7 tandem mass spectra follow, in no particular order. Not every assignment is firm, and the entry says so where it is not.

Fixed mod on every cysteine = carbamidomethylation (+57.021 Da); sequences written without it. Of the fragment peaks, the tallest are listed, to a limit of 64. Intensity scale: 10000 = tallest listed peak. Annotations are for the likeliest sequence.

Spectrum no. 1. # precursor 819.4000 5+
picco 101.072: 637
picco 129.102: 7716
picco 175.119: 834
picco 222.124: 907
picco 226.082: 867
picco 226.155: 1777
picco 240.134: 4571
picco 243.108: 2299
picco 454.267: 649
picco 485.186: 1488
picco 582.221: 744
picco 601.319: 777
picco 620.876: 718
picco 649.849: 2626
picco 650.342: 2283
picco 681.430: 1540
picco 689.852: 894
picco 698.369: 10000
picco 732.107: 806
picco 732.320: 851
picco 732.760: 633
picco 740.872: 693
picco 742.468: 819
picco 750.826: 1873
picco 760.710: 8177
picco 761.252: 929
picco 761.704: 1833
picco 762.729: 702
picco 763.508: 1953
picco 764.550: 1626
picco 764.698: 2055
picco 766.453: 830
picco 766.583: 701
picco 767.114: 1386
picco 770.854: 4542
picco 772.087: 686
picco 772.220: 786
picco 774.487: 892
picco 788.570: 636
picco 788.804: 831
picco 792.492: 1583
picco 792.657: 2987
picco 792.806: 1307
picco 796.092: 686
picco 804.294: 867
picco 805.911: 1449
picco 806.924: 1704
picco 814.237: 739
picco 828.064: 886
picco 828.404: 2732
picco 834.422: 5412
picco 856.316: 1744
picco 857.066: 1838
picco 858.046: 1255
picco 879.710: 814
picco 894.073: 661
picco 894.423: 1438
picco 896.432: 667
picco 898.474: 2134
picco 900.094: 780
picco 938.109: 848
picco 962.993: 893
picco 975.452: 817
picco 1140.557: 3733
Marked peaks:
y1 +R: 175.119
y11^2: 601.319
y12^2 +P: 649.849
y13^2 +P: 698.369
y15^2 +SQ: 805.911
y16^2 +G: 834.422
y17^2 +K: 898.474
y18^2 +E: 962.993
y21^2 +PEE: 1140.557
y21^3: 760.710
b22^3: 828.064
b23^3 +S: 857.066
y13-NH3^2: 689.852
b2-H2O: 240.134
int. PKEV: 454.267
int. PEEE: 485.186
Q immonium: 101.072
b22^3 iso1: 828.404
Possible identities:
* EKPKEVAENQQNQSSDPEEEKGSQPPPAAESQSSLRR at M+1 - 80%

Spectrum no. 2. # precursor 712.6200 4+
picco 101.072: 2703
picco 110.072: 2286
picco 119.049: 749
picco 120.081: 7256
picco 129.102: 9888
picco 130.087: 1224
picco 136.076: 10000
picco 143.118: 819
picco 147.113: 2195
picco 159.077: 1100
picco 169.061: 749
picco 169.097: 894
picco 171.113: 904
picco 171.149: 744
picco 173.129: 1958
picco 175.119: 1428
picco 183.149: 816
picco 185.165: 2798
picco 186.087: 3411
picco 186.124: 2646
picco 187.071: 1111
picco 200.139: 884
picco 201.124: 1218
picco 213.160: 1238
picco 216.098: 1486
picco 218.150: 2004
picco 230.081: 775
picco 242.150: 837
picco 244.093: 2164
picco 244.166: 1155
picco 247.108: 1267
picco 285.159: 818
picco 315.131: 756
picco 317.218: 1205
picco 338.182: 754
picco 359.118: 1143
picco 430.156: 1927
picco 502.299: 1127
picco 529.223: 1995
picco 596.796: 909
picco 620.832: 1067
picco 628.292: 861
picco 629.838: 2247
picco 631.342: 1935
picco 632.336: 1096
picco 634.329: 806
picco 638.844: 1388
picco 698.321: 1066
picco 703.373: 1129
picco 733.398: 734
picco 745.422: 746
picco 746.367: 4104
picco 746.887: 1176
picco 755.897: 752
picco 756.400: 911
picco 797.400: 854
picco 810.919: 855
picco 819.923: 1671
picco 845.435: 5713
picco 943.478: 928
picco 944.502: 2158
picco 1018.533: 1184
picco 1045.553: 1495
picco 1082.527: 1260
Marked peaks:
y1 +K: 147.113
y2 +A: 218.150
y3 +V: 317.218
y5 +NA: 502.299
y6 +E: 631.342
y7 +D: 746.367
y8 +V: 845.435
y9 +V: 944.502
y10 +T: 1045.553
b2 +GK: 186.124
b12^2: 638.844
b14^2 +FS: 755.897
b15^2 +Q: 819.923
y1-H2O: 129.102
y1-NH3: 130.087
y2-H2O: 200.139
y2-NH3: 201.124
b2-NH3: 169.097
b12-H2O^2: 629.838
b13-H2O^2: 703.373
b14-H2O^2: 746.887
b15-H2O^2: 810.919
int. LG-CO: 143.118
int. GT: 159.077
int. LG: 171.113
int. NA: 186.087
int. SQ: 216.098
int. AVA: 242.150
int. EN: 244.093
int. ENA: 315.131
int. DEN: 359.118
int. DENA: 430.156
Q immonium: 101.072
H immonium: 110.072
F immonium: 120.081
Y immonium: 136.076
b14^2 iso1: 756.400
Possible identities:
* GKPIHHFLGTSTFSQYTVVDENAVAK at M+1 - 90%

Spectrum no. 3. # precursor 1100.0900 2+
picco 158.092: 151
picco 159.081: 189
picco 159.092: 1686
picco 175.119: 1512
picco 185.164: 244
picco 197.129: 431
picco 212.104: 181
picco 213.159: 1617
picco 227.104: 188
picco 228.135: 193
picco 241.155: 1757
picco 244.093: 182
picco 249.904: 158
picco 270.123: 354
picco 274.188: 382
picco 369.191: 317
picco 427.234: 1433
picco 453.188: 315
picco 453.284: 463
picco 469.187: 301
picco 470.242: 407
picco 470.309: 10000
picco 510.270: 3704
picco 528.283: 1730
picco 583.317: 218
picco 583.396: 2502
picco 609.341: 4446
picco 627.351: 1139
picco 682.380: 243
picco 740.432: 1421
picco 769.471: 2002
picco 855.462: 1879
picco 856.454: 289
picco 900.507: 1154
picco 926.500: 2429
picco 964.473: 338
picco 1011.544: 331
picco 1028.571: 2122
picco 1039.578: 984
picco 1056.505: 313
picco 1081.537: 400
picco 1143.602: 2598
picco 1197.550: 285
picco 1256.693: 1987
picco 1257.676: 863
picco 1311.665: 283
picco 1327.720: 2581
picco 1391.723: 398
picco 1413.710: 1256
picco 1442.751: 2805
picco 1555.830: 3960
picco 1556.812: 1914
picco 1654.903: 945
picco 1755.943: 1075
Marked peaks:
y1 +R: 175.119
y2 +V: 274.188
y4 +PV: 470.309
y5 +L: 583.396
y6 +W: 769.471
y7 +M: 900.507
y8 +Q: 1028.571
y9 +D: 1143.602
y10 +I: 1256.693
y11 +A: 1327.720
y12 +D: 1442.751
y13 +L: 1555.830
y14 +V: 1654.903
y15 +T: 1755.943
y1-NH3: 158.092
y4-NH3: 453.284
y8-NH3: 1011.544
int. VL-CO: 185.164
int. PV: 197.129
int. VL: 213.159
int. DQ: 244.093
W immonium: 159.092
Possible identities:
* (carb)-TLWTVLDAIDQMWLPVVR - 99%

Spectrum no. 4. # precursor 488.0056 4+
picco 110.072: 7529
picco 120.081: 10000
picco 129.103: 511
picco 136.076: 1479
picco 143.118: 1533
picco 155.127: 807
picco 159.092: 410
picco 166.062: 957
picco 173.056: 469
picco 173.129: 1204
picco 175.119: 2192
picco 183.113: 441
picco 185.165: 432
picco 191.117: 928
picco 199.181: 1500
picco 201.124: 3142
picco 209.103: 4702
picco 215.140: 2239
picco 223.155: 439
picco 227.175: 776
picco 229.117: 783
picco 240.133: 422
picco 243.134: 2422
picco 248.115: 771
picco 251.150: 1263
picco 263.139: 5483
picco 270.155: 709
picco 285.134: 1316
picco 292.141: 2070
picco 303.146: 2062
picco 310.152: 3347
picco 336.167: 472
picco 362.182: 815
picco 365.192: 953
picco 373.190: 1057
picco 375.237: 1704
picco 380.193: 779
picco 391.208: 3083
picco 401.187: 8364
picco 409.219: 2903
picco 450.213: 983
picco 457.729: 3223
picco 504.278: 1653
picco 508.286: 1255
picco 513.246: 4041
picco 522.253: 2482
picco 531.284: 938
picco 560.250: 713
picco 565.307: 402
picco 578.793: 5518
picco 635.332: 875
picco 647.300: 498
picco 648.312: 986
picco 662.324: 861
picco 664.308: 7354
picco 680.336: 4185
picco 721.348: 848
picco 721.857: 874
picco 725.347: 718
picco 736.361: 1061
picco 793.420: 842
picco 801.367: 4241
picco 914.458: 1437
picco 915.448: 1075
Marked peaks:
y1 +R: 175.119
y3 +SL: 375.237
y4 +E: 504.278
y5 +C: 664.308
y6 +H: 801.367
y6^2: 401.187
y7 +L: 914.458
y7^2: 457.729
y8^2 +E: 522.253
y9^2 +L: 578.793
y10^2 +L: 635.332
b2 +AH: 209.103
b3 +T: 310.152
b4 +V: 409.219
b5 +V: 508.286
b6 +G: 565.307
b7 +D: 680.336
b8 +L: 793.420
y8-H2O^2: 513.246
b3-H2O: 292.141
b4-H2O: 391.208
b7-H2O: 662.324
int. GD: 173.056
int. TV-CO: 173.129
int. TV-H2O: 183.113
int. LL-CO: 199.181
int. TV: 201.124
int. LE-CO: 215.140
int. LH-CO: 223.155
int. LL: 227.175
int. DL: 229.117
int. LE: 243.134
int. LH: 251.150
int. ELH-H2O: 362.182
int. ELH: 380.193
H immonium: 110.072
Possible identities:
* AHTVVGDLLELHCESLR - 99%

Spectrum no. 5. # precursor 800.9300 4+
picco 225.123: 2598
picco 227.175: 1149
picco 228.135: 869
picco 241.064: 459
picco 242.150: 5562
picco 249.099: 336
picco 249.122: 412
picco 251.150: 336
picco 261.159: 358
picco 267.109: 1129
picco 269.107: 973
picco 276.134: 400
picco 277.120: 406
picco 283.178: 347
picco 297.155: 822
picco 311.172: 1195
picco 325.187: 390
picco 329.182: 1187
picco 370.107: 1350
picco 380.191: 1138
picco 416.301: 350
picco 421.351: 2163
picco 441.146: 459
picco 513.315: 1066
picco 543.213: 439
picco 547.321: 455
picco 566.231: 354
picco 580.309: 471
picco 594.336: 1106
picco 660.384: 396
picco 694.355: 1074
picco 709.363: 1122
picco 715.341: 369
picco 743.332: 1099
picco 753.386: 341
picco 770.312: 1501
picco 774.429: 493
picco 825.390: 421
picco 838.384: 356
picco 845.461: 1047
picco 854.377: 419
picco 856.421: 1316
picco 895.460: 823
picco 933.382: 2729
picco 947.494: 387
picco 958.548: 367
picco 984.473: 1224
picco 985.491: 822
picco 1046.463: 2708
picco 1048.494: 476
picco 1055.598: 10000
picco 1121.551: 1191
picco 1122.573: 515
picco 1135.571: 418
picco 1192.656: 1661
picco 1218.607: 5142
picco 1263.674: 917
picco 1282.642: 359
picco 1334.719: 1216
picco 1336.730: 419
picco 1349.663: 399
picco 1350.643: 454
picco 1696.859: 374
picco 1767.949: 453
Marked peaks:
y4: 513.315
y5 +F: 660.384
y6 +N: 774.429
y7 +A: 845.461
y8 +I: 958.548
y9 +P: 1055.598
y10 +H: 1192.656
y12 +AA: 1334.719
b2 +LQ: 242.150
b3 +S: 329.182
b8: 984.473
b11 +LQG: 1282.642
b2-NH3: 225.123
b3-H2O: 311.172
b13-H2O^2: 753.386
int. EH-H2O: 249.099
int. FE-CO: 249.122
int. HL: 251.150
int. LF: 261.159
int. EH: 267.109
int. FE: 277.120
int. EHL: 380.191
Possible identities:
* LQSLFEEHLQGQLQTLAAHPIANFPLQR at M+1 - 85%

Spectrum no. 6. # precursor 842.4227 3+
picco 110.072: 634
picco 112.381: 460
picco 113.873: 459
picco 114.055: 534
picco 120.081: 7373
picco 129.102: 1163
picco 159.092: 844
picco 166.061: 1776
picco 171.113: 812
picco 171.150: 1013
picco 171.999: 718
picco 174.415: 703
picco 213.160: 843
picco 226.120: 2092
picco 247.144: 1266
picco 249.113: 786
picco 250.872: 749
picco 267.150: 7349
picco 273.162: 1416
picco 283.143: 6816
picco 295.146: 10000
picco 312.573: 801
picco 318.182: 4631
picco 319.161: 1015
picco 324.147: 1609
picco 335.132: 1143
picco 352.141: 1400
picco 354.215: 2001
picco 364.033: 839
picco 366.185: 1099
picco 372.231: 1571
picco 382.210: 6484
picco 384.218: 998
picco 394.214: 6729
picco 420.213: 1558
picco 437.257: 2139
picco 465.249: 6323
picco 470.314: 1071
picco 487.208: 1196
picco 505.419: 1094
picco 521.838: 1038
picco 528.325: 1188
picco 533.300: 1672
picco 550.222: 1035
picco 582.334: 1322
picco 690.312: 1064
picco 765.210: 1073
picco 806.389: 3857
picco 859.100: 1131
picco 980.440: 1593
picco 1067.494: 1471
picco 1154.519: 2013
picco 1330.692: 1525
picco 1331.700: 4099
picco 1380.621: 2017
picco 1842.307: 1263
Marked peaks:
y3 +GDK: 319.161
y4 +T: 420.213
y5 +L: 533.300
y5^2: 267.150
y8 +GTD: 806.389
y10 +SS: 980.440
y11 +S: 1067.494
y12 +S: 1154.519
y14 +PQ(deam): 1380.621
b2 +FF: 295.146
b3 +V: 394.214
b4 +A: 465.249
y1-H2O: 129.102
y7-H2O^2: 366.185
a4: 437.257
int. VA: 171.113
int. VI: 213.160
int. FV: 247.144
int. PGQ: 283.143
int. FVA: 318.182
int. VPGQ: 382.210
F immonium: 120.081
Possible identities:
* FFVAVPGQVISPQ(deam)SSSSGTDLTGDK - 65%
* FFVAVPGQ(deam)VISPQSSSSGTDLTGDK - 15%
* FFVAVPGQVISPQSSSSGTDLTGDK at M+1 - 10%

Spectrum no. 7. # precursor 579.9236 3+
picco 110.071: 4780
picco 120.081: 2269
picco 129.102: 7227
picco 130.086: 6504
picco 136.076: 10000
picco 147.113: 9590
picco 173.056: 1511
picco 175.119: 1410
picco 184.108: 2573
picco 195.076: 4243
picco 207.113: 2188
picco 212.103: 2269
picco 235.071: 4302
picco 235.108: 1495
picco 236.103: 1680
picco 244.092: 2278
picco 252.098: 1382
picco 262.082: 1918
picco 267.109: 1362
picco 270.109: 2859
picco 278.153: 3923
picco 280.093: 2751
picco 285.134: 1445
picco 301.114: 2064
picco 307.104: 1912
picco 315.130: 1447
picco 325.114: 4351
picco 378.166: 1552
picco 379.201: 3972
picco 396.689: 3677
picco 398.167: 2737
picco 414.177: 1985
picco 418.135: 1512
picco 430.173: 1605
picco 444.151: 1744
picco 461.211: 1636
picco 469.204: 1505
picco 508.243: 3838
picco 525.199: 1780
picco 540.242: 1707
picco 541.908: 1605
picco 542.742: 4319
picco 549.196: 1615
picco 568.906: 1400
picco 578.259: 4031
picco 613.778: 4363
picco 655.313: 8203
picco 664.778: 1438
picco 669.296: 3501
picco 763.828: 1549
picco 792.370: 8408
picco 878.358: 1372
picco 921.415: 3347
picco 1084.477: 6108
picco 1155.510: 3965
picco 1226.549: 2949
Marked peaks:
y1 +K: 147.113
y2 +M: 278.153
y3 +T: 379.201
y4 +E: 508.243
y5 +F: 655.313
y6 +H: 792.370
y6^2: 396.689
y7 +E: 921.415
y7^2: 461.211
y8 +Y: 1084.477
y8^2: 542.742
y9 +A: 1155.510
y9^2: 578.259
y10 +A: 1226.549
y10^2: 613.778
y13^2 +GN(deam)Q: 763.828
y14^3 +P: 541.908
b2 +NP: 212.103
y1-H2O: 129.102
y1-NH3: 130.086
y11-NH3^2: 669.296
b2-NH3: 195.076
b3-NH3: 252.098
a2: 184.108
int. GN(deam): 173.056
int. AY-CO: 207.113
int. AY: 235.108
int. N(deam)Q: 244.092
int. EH: 267.109
int. PGN(deam): 270.109
int. HF: 285.134
int. GN(deam)Q: 301.114
int. N(deam)QA: 315.130
int. FET: 378.166
int. PGN(deam)Q: 398.167
int. EHF: 414.177
int. YEH: 430.173
int. PGN(deam)QA: 469.204
int. PGN(deam)QAA: 540.242
H immonium: 110.071
F immonium: 120.081
Y immonium: 136.076
Possible identities:
* NPGN(deam)QAAYEHFETMK - 60%
* NPGNQ(deam)AAYEHFETMK - 35%
The site of the modification is ambiguous.

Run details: Origin (species): Homo sapiens. Enzyme used for proteolysis: trypsin. These are HCD spectra.